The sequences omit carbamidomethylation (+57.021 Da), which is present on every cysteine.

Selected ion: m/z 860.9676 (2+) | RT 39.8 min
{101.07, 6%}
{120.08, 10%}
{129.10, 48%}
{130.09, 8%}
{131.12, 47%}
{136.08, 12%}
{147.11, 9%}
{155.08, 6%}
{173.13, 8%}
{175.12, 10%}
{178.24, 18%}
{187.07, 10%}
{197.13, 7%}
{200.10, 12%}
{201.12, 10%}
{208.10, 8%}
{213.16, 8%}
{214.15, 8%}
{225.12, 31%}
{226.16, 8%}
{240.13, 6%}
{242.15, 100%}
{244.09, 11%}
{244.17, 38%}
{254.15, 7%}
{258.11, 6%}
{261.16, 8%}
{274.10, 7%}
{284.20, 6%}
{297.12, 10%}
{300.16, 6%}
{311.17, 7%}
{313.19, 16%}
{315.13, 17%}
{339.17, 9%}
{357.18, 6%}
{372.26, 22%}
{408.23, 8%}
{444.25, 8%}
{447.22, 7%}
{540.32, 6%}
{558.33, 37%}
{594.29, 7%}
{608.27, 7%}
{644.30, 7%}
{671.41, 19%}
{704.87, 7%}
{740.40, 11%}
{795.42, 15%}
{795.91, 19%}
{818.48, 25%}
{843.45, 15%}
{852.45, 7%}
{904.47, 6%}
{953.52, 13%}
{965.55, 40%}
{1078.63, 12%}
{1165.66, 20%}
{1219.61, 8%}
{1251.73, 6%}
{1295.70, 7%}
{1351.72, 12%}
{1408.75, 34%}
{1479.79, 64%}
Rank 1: LQAGGESIFFLGEKPK
Confidence in the match: very high, 99%
Modifications: none
Molecular formula: C80H125N19O23
Theoretical neutral mass: 1719.9196 Da
Precursor mass error: +0.6 ppm
Intensity explained: 74%
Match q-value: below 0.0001
Measured neutral mass: 1719.921 Da
Stretches of unproven order: L1-Q2, G5-E6, G12-E13
Peak identities: 147.11 [y1 +K], 244.17 [y2 +P], 372.26 [y3 +K], 558.33 [y5 +GE], 671.41 [y6 +L], 818.48 [y7 +F], 965.55 [y8 +F], 1078.63 [y9 +I], 1165.66 [y10 +S], 1351.72 [y12 +GE], 1408.75 [y13 +G], 704.87 [y13^2+], 1479.79 [y14 +A], 740.40 [y14^2+], 242.15 [b2 +LQ], 313.19 [b3 +A], 129.10 [y1-H2O], 130.09 [y1-NH3], 226.16 [y2-H2O], 540.32 [y5-H2O], 795.42 [y15-H2O^2+], 795.91 [y15-NH3^2+], 225.12 [b2-NH3], 214.15 [a2], 852.45 [precursor-NH3^2+], 173.13 [int. SI-CO], 187.07 [int. GE], 200.10 [int. QA], 201.12 [int. SI], 244.09 [int. GGE], 261.16 [int. IF], 274.10 [int. GES], 300.16 [int. LGE], 315.13 [int. AGGE], 408.23 [int. IFF], 447.22 [int. FLGE], 101.07 [imm Q], 120.08 [imm F]

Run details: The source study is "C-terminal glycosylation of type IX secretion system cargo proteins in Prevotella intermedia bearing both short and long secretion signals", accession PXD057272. Species sampled: Prevotella intermedia ATCC 25611 = DSM 20706. Sample conditions: strain: ATCC 25611; medium: brain-heart infusion and tryptic soy broth with hemin, vitamin K and cysteine; time: 24 h growth. Digestion: trypsin. Acquired on Orbitrap Fusion Lumos.